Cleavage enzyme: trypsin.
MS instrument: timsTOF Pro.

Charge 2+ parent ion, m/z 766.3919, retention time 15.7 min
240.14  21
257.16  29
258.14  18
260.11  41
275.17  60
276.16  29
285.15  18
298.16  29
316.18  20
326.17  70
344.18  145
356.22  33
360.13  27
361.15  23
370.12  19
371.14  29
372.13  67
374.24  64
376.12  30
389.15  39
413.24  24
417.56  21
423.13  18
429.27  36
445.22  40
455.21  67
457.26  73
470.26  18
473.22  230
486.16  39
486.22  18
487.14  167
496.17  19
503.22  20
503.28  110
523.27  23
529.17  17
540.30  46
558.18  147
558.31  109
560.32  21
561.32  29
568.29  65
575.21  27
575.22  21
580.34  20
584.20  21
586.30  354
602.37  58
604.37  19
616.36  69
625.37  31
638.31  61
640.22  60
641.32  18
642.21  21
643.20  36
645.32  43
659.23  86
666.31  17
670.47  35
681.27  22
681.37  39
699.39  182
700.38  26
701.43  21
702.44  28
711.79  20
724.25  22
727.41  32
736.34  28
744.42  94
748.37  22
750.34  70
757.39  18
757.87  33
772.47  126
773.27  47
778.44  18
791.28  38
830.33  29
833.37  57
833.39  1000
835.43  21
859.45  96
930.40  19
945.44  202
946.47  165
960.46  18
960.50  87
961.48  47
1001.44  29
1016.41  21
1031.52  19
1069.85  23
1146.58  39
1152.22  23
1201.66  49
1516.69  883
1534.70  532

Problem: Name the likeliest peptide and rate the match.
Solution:
1. IETELIPNC[Carbamidomethyl]TSVR - 99%

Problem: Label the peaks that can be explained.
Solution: 833.39 [y7], 586.30 [b5], 473.22 [b4], 699.39 [b6], 946.47 [y8], 344.18 [b3], 558.31 [a5], 457.26 [int(TELI)], 326.17 [b3-H2O], 455.21 [b4-H2O], 568.29 [b5-H2O], 645.32 [y11(2+)], 356.22 [int(ELI)], 757.87 [p-NH3(2+)], 257.16 [y2-NH3], 736.34 [y6], 316.18 [a3], 757.39 [p-H2O(2+)]

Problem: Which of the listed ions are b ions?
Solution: b3, b4, b5 and b6.

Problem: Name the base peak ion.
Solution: The peak at m/z 833.39 is the ion y7, which here means the last 7 residues (PNCTSVR), charge 1+.